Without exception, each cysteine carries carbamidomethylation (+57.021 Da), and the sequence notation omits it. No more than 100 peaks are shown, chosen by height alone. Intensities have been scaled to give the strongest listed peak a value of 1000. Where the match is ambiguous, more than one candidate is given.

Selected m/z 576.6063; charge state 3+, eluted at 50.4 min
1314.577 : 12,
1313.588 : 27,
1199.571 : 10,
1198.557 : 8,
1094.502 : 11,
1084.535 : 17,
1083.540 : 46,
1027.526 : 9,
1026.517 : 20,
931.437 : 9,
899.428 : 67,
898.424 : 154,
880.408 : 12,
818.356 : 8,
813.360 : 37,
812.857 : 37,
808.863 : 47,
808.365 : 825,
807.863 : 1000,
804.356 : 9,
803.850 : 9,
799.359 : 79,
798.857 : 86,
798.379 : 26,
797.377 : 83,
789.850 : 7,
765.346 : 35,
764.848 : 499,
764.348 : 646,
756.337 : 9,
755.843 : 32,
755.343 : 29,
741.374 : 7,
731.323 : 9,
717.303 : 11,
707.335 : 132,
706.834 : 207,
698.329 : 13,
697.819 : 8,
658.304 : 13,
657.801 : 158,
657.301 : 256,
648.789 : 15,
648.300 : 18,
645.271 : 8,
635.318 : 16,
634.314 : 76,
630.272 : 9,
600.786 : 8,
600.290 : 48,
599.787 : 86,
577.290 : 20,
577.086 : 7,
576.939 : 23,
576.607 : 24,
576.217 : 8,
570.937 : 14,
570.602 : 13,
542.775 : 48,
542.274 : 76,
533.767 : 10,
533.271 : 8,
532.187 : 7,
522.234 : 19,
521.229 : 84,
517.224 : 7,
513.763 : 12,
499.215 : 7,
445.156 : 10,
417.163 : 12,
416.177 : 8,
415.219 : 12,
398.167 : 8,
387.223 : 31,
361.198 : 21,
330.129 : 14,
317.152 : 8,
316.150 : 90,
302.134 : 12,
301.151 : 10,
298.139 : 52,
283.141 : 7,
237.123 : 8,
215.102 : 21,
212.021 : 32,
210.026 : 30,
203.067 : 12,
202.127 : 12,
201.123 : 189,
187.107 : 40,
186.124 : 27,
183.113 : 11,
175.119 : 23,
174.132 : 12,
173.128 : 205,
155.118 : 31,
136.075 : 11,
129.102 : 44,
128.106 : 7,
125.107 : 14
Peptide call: LSDVDDGKTYICWR
Estimated probability: 99%
Theoretical neutral mass: 1726.7985 Da | Error: -0.8 ppm | Intensity explained: 93% | Cleavages seen: 13 of 13 | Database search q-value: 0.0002 | Protein match: Elongator complex protein 1 (elp1, O59704) | Location: 203-216 | Stretches of unproven order: none
Labelled peaks: 136.08 (imm. Y), 173.13 (a2), 174.13 (a2 M+1), 175.12 (y1), 183.11 (b2-H2O), 186.12 (int GK), 187.11 (int DV-CO), 201.12 (b2), 202.13 (b2 M+1), 203.07 (int SD), 215.10 (int DV), 298.14 (b3-H2O), 301.15 (int DGK), 302.13 (int SDV), 316.15 (b3), 317.15 (b3 M+1), 330.13 (int DVD), 361.20 (y2), 387.22 (a4), 415.22 (b4), 416.18 (int DDGK), 417.16 (int SDVD), 445.16 (int DVDD), 513.76 (y7 2+), 521.23 (y3), 522.23 (y3 M+1), 533.27 (y8-H2O 2+), 542.27 (y8 2+), 542.78 (y8 2+ M+1), 570.60 (prec-H2O 3+), 570.94 (prec-H2O 3+ M+1), 576.61 (prec 3+), 576.94 (prec 3+ M+1), 599.79 (y9 2+), 600.29 (y9 2+ M+1), 600.79 (y9 2+ M+2), 634.31 (y4), 635.32 (y4 M+1), 645.27 (b6), 648.30 (y10-H2O 2+), 648.79 (y10-NH3 2+), 657.30 (y10 2+), 657.80 (y10 2+ M+1), 658.30 (y10 2+ M+2), 706.83 (y11 2+), 707.34 (y11 2+ M+1), 755.34 (y12-H2O 2+), 755.84 (y12-NH3 2+), 764.35 (y12 2+), 764.85 (y12 2+ M+1), 765.35 (y12 2+ M+2), 797.38 (y5), 798.38 (y5 M+1), 798.86 (y13-H2O 2+), 799.36 (y13-H2O 2+ M+1), 807.86 (y13 2+), 808.37 (y13 2+ M+1), 808.86 (y13 2+ M+2), 880.41 (y6-H2O), 898.42 (y6), 899.43 (y6 M+1), 931.44 (b9), 1026.52 (y7), 1027.53 (y7 M+1), 1083.54 (y8), 1084.54 (y8 M+1), 1094.50 (b10), 1198.56 (y9), 1313.59 (y10)

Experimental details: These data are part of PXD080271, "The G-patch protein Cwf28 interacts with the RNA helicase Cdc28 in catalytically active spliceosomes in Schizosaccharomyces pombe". Sample organism: Schizosaccharomyces pombe. The study asks which proteins associate with the essential fission yeast G-patch protein Cwf28, to place it within the spliceosome. Native Cwf28-containing complexes were isolated by tandem affinity purification from a TAP-tagged strain and identified by LC-MS/MS. Two biological replicates were each measured in technical duplicate, with no control pulldown. The sample: strain: h- cwf28-TAP::KanMX4; genotype: Cwf28 C-terminally TAP-tagged; material: tandem affinity purification eluate from cells; treatment: bait: Cwf28-TAP; medium: YE + 5S, 32 °C; extract: tandem affinity purification, tryptic digest. The sample was digested using trypsin. Peptides were fragmented with HCD and the spectra were recorded on LTQ Orbitrap Elite.